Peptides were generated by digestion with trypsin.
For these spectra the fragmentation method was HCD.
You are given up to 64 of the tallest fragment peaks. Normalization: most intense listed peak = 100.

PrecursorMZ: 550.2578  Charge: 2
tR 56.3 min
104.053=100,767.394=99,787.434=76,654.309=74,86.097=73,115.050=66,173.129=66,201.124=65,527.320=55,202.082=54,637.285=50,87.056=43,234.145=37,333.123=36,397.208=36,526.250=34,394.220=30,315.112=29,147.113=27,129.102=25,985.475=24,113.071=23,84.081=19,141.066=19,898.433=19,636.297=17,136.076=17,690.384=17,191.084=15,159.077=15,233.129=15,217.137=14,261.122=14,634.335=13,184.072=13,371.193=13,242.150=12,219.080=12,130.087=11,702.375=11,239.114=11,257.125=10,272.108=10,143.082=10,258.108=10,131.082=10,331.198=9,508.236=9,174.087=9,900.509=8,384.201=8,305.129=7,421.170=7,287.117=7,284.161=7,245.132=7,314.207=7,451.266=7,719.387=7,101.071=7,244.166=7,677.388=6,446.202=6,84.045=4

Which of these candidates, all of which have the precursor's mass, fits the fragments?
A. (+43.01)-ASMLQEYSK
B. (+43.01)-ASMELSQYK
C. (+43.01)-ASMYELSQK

A, peptide (+43.01)-ASMLQEYSK.

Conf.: 99%
Matched peaks:
  104.053 immonium M
  767.394 y6
  654.309 y5
  86.097 immonium L/I
  115.050 b1
  202.082 b2
  637.285 y5-NH3
  87.056 a1
  234.145 y2
  333.123 b3
  397.208 y3
  526.250 y4
  315.112 b3-H2O
  147.113 y1
  129.102 y1-H2O
  985.475 y8
  84.081 immonium K-NH3
  898.433 y7
  636.297 y5-H2O
  136.076 immonium Y
  191.084 int SM-CO
  217.137 int ML-CO
  184.072 b2-H2O
  371.193 int LQE
  242.150 int LQ
  219.080 int SM
  130.087 y1-NH3
  258.108 int QE
  508.236 y4-H2O
  174.087 a2
  384.201 y6++
  305.129 a3
  421.170 int QEY
  245.132 int ML
  101.071 immonium Q
  84.045 immonium E-H2O
Apparently also in the isolation window: SILPYPVSPK (2+), giving b2 201.124, y2 244.166, b3 314.207, y3 331.198, y5 527.320, y6 690.384, y7 787.434